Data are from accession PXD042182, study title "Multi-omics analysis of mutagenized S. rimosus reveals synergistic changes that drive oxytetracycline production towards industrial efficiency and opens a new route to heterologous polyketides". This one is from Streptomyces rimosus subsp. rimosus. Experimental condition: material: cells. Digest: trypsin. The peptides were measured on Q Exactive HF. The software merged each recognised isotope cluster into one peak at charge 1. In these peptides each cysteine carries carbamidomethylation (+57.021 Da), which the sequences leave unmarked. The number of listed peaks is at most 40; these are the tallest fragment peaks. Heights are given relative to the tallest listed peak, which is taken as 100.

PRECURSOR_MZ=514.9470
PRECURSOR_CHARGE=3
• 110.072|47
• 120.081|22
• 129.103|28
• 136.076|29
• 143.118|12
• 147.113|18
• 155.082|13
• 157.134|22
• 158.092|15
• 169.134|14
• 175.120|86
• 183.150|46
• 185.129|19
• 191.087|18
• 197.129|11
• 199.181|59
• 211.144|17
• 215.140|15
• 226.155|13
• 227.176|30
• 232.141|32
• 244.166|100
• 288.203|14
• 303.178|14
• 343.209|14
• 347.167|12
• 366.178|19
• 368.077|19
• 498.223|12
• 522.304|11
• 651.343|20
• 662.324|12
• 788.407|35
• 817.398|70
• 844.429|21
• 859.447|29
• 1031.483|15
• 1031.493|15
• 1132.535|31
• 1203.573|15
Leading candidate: ILLATGDAHEIYAR
Confidence: 99%
Mass error: -0.7 ppm; Share of listed intensity explained: 44%; Bonds covered: 9 of 13; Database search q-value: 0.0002; Source protein: Acetyltransferase (GNAT) family protein (SRIMR7_33685, A0ABY3ZFA2); Protein positions: 130-143; Observed mass: 1541.819 Da
Fragment annotation: 110.072 -> immonium H, 136.076 -> immonium Y, 157.134 -> int LA-CO, 158.092 -> y1-NH3+, 175.120 -> y1+, 185.129 -> int LA, 199.181 -> a2+, 227.176 -> b2+, 522.304 -> y4+, 651.343 -> y5+, 788.407 -> y6+, 859.447 -> y7+, 1031.493 -> y9+, 1132.535 -> y10+, 1203.573 -> y11+